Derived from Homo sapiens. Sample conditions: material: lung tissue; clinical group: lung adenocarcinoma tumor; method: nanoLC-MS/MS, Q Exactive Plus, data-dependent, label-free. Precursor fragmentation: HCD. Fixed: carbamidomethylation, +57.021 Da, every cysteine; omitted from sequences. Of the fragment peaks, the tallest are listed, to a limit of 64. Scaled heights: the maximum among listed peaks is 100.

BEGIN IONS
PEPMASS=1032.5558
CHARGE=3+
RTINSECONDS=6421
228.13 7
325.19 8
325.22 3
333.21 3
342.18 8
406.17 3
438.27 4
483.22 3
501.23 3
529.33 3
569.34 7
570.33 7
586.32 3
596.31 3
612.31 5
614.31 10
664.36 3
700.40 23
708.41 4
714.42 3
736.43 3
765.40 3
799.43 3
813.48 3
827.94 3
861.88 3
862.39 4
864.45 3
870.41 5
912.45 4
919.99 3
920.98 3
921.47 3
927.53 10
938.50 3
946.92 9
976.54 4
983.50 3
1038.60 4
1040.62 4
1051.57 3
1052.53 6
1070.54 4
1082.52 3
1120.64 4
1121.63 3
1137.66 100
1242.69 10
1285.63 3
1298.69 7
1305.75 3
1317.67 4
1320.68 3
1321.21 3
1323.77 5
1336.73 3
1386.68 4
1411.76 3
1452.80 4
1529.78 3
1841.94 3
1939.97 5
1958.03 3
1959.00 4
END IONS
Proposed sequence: LNNLTFLYLDHNALESVPLNLPESLRV with an M+1 precursor (90%)
Modifications: none
Monoisotopic mass: 3093.6499 Da
Explained intensity: 59%
Bond coverage: 11 of 26
Protein: Mimecan (OGN, P20774)
Taxon: Homo sapiens
Measured neutral mass: 3094.646 Da (M+1 peak)
Interpreted peaks:
1137.66  y10
700.40  y6
927.53  y8
342.18  b3
325.19  PLN internal
569.34  y10^2+
228.13  b2
1323.77  y12
1939.97  b17-H2O
438.27  PLNL internal
1452.80  y13
1120.64  y10-NH3
1040.62  y9
586.32  y5-NH3
799.43  b7-NH3
1529.78  b13
1305.75  y12-H2O
765.40  b13^2+
1958.03  b17
813.48  y7
1841.94  b16-NH3
920.98  b16-H2O^2+
921.47  b16-NH3^2+
664.36  PLNLPE internal
1320.68  y23^2+